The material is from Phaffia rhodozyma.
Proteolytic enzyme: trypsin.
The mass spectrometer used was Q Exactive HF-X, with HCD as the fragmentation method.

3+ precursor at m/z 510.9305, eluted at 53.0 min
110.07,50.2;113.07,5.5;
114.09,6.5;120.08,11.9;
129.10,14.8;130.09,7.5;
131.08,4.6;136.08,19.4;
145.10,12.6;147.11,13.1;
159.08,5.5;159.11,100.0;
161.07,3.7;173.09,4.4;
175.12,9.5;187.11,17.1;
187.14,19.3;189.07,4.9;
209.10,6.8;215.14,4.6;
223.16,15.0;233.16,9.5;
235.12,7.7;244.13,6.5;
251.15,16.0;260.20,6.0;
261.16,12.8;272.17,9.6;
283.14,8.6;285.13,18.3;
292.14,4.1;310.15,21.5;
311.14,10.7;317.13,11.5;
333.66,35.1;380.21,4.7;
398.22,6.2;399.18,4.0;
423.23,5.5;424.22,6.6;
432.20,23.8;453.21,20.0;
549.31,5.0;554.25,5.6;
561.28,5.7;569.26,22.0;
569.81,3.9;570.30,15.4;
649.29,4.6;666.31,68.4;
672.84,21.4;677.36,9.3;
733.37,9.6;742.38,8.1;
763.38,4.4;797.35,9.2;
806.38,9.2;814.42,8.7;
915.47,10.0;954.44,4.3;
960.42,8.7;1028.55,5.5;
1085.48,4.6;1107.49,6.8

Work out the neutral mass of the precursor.
Taking the proton mass 1.00728 off the m/z and then multiplying by 3 gives 1529.770 Da.

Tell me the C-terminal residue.
K = lysine.

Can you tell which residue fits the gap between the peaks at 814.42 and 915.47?
They sit 101.05 apart, and that matches threonine (T) (residue mass 101.05).

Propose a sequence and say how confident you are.
SVGMQLTHQSAMLK
Est. probability: 99%

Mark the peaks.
{"a2": 159.11, "immonium H": 110.07, "y12^2": 672.84, "b2": 187.11, "y10-NH3^2": 570.30, "y1-H2O": 129.10, "y1": 147.11, "int. GMQ": 317.13, "y8": 915.47, "y6": 677.36, "y7": 814.42, "y1-NH3": 130.09, "b3": 244.13, "y2": 260.20, "y9": 1028.55, "y5": 549.31, "y10-H2O^2": 569.81}
Probably co-isolated: TAHLFYMPHC(cam)PR, charge 3, m/z 510.58; its peaks: b2 173.09, y1 175.12, y2 272.17, b3 310.15, b4 423.23, y3 432.20, y4 569.26, y5 666.31, b6 733.37, y6 797.35, y7 960.42, y8 1107.49